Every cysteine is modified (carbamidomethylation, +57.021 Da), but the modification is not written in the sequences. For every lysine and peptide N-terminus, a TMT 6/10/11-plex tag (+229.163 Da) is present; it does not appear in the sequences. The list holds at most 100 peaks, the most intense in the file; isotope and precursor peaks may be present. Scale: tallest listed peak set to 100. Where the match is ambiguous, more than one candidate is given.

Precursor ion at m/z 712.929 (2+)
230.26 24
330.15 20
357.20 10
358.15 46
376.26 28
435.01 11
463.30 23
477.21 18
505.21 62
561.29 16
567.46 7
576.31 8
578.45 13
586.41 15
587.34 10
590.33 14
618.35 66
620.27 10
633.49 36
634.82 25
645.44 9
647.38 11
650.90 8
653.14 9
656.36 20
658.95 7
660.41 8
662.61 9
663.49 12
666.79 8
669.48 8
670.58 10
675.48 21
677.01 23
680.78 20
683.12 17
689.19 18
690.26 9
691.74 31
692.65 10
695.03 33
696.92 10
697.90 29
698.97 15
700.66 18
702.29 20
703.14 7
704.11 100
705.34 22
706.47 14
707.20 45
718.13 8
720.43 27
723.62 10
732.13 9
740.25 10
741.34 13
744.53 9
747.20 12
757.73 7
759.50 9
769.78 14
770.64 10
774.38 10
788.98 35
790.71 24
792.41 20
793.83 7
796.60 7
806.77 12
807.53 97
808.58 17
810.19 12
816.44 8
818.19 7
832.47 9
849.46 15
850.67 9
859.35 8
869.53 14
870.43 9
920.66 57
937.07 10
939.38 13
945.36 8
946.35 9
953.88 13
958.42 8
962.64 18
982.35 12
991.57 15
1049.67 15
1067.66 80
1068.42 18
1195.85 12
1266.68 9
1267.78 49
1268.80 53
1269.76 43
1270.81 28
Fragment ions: 376.26 y1 +K; 463.30 y2 +S; 576.31 y3 +L; 633.49 y4 +G; 720.43 y5 +S; 807.53 y6 +S; 920.66 y7 +I; 1067.66 y8 +F; 358.15 b1 +Q; 505.21 b2 +F; 618.35 b3 +I; 792.41 b5 +SS; 849.46 b6 +G; 962.64 b7 +L; 1049.67 b8 +S; 774.38 b5-H2O; 832.47 b6-NH3; 330.15 a1; 477.21 a2; 590.33 a3; 704.11 parent-H2O^2+; 808.58 y6 isotope
Interpretation: QFISSGLSK
Reliability: secure
Could also be: none
Theoretical neutral mass: 1423.8441 Da
Share of listed intensity explained: 40%
Backbone bonds with an ion: 8 of 8
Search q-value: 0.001
From protein: Aconitate hydratase, mitochondrial (ACO2, Q99798)
Residues: 109-117
Termini: one end was not made by the enzyme

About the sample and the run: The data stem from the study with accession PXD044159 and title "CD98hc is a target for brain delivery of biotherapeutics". The sample is from Homo sapiens. The digest was prepared with trypsin. Spectra from Orbitrap Fusion, fragmentation method CID. Fragment masses are of low resolution, good to about 0.5 m/z.